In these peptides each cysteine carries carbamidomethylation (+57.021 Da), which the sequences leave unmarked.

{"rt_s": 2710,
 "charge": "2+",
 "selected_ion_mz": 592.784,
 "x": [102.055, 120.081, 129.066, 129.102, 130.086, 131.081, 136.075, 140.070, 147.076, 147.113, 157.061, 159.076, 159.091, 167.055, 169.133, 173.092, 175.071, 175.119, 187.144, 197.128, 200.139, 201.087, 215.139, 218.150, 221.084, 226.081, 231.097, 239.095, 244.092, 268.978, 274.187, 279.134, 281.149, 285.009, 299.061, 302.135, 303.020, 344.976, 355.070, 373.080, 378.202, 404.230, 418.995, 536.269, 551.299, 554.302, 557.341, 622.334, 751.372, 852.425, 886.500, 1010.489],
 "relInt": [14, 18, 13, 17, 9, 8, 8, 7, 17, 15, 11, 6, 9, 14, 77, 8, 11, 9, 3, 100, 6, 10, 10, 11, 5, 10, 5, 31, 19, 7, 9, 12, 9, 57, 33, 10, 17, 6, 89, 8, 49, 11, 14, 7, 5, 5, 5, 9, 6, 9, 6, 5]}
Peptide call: SSSATEAFWAK - near certain
Chemical formula: C53H77N13O18 | Measured neutral mass: 1183.553 Da
Peak identities:
* 244.092 = b(3)-H2O+
* 120.081 = imm(F)
* 147.076 = a(2)+
* 129.102 = y(1)-H2O+
* 147.113 = y(1)+
* 102.055 = imm(E)
* 218.150 = y(2)+
* 157.061 = b(2)-H2O+
* 404.230 = y(3)+
* 175.071 = b(2)+
* 622.334 = y(5)+
* 852.425 = y(7)+
* 159.091 = imm(W)
* 130.086 = y(1)-NH3+
* 751.372 = y(6)+
* 200.139 = y(2)-H2O+
* 551.299 = y(4)+
* 1010.489 = y(9)+

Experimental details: Species of origin: Equus caballus. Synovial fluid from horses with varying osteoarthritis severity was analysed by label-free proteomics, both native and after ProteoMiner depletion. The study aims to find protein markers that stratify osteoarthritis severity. Recorded for this sample: material: synovial fluid; extract: ProteoMiner depleted. Enzyme: trypsin. MS/MS acquired on Q Exactive.